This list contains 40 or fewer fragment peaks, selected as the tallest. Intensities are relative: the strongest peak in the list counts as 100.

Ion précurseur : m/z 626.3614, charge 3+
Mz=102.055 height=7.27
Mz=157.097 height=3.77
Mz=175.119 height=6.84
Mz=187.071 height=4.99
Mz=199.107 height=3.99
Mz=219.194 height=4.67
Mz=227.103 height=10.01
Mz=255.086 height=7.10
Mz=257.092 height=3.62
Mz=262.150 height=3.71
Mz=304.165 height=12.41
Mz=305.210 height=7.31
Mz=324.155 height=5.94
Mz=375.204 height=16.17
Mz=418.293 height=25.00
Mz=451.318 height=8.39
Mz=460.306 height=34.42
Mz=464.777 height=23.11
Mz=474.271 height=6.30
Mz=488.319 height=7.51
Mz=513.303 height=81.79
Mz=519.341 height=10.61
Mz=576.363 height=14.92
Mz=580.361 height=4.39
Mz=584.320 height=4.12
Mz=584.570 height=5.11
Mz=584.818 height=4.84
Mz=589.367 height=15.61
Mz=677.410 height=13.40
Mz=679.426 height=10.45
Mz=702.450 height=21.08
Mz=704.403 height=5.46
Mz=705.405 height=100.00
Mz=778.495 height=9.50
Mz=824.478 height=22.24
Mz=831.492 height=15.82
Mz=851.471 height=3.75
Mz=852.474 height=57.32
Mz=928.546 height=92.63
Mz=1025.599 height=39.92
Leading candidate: [+304.2054]-LTGEFPPELTLLSR
Certainty: 99%
Could also be: n/a
Mods: an iTRAQ 8-plex tag on the N-terminus | Mass error: +0.6 ppm | Cleavages seen: 12 of 13 | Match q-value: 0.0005 | Source protein: Leucine-rich repeat-containing N-terminal plant-type domain-containing protein (PHATRDRAFT_45679, B7FYI1) | Position in protein: 418-431 | Measured neutral mass: 1876.062 Da | Order taken from the database: none
Interpreted peaks: [(175.119, "y1 +R"), (262.150, "y2 +S"), (488.319, "y4 +LL"), (589.367, "y5 +T"), (702.450, "y6 +L"), (831.492, "y7 +E"), (928.546, "y8 +P"), (464.777, "y8²⁺"), (1025.599, "y9 +P"), (513.303, "y9²⁺"), (418.293, "b1 +[+304.2054]-L"), (519.341, "b2 +T"), (576.363, "b3 +G"), (705.405, "b4 +E"), (852.474, "b5 +F"), (677.410, "a4"), (824.478, "a5"), (187.071, "int GE"), (199.107, "int PE-CO"), (227.103, "int PE"), (324.155, "int PPE"), (102.055, "immonium E"), (305.210, "tag ion")]

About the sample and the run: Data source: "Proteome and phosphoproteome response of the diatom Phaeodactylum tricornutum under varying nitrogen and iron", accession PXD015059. Sample origin: Phaeodactylum tricornutum. Sample details: material: cells. The protein sample was treated with trypsin for digestion. For these measurements the instrument was LTQ Orbitrap Velos.